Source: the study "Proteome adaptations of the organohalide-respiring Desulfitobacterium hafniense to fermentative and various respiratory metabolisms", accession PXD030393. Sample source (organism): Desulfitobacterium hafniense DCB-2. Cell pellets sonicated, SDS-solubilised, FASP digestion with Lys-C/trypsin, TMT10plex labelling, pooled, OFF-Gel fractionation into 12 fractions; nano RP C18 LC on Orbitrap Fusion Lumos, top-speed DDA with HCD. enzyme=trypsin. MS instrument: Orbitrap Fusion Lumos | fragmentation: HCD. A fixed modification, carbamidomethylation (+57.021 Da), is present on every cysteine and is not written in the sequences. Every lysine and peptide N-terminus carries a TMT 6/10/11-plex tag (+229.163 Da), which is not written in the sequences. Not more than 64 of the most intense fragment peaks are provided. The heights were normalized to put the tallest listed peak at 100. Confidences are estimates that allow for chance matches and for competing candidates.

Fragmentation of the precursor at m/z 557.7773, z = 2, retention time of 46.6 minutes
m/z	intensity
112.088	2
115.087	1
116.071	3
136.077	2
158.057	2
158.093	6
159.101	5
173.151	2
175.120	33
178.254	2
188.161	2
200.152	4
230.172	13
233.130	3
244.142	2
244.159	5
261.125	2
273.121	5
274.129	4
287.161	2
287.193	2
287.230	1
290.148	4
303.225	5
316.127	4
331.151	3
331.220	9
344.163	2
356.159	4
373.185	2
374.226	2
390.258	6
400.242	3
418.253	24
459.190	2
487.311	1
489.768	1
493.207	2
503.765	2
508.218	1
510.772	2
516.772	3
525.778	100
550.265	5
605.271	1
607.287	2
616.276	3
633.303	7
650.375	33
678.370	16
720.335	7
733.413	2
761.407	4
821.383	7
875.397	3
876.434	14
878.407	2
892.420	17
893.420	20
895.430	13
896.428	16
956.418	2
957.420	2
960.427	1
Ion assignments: imm R-NH3 (112.09), imm Y (136.08), y1-NH3 (158.09), y1 (175.12), whole tag (230.17), y2-NH3 (273.12), y2 (290.15), a1 (303.23), b1 (331.22), y3-CH4SO (373.19), a2 (390.26), b2-H2O (400.24), b2 (418.25), a3 (487.31), precursor-CH4SO^2 (525.78), y5-CH4SO (633.30), a4 (650.38), b4 (678.37), y6-CH4SO (720.34), b5-CH4SO (761.41), b6-CH4SO (876.43)
Shortlist:
- TSPYM[+15.9949]DR (confident, 99%)
PTMs: oxidation on M5; Formula: C44[13C]4H76N11[15N]O16S; Calculated monoisotopic mass: 1113.5327 Da; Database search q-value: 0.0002; Neutral mass: 1113.540 Da; Residues the ladder does not order: P3-Y4